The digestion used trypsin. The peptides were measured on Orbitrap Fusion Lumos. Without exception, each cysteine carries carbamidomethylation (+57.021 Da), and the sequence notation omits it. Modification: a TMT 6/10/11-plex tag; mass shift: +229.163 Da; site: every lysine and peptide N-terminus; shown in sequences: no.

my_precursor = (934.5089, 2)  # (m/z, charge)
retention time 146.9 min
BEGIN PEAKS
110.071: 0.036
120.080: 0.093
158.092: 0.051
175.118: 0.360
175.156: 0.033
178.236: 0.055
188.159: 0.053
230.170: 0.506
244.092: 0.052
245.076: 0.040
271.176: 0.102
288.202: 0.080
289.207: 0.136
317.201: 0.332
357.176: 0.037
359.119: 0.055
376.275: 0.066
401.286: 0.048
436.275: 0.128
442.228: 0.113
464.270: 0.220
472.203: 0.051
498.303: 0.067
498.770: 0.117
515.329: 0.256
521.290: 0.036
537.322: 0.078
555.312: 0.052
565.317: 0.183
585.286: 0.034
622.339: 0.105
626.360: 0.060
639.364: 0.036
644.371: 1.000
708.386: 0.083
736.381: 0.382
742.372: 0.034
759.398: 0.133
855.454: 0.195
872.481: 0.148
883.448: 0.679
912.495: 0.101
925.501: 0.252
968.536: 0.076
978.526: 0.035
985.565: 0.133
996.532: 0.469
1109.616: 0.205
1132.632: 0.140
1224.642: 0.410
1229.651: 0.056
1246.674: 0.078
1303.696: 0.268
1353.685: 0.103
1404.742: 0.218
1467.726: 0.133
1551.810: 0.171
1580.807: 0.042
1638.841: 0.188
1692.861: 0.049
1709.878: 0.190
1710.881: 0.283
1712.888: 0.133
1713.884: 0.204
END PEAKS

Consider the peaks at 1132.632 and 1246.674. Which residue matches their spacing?
The separation is 114.042, consistent with asparagine (N) at residue mass 114.043.

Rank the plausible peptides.
SFTGNFIIDENILR - confident, 99%

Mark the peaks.
175.118 (y1) | 288.202 (y2) | 401.286 (y3) | 515.329 (y4) | 644.371 (y5) | 759.398 (y6) | 872.481 (y7) | 985.565 (y8) | 1132.632 (y9) | 1246.674 (y10) | 1303.696 (y11) | 1404.742 (y12) | 1551.810 (y13) | 317.201 (b1) | 464.270 (b2) | 565.317 (b3) | 622.339 (b4) | 736.381 (b5) | 883.448 (b6) | 996.532 (b7) | 1109.616 (b8) | 1224.642 (b9) | 1353.685 (b10) | 1467.726 (b11) | 1580.807 (b12) | 158.092 (y1-NH3) | 271.176 (y2-NH3) | 498.303 (y4-NH3) | 626.360 (y5-H2O) | 742.372 (y6-NH3) | 855.454 (y7-NH3) | 968.536 (y8-NH3) | 1229.651 (y10-NH3) | 978.526 (b7-H2O) | 289.207 (a1) | 436.275 (a2) | 537.322 (a3) | 708.386 (a5) | 925.501 (precursor-H2O²⁺) | 244.092 (internal-EN) | 245.076 (internal-DE) | 357.176 (internal-ENI) | 359.119 (internal-DEN) | 472.203 (internal-IDEN) | 120.080 (F immonium) | 230.170 (tag ion)

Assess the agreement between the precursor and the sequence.
From the calculated m/z, 934.5094, an error of -0.5 ppm follows.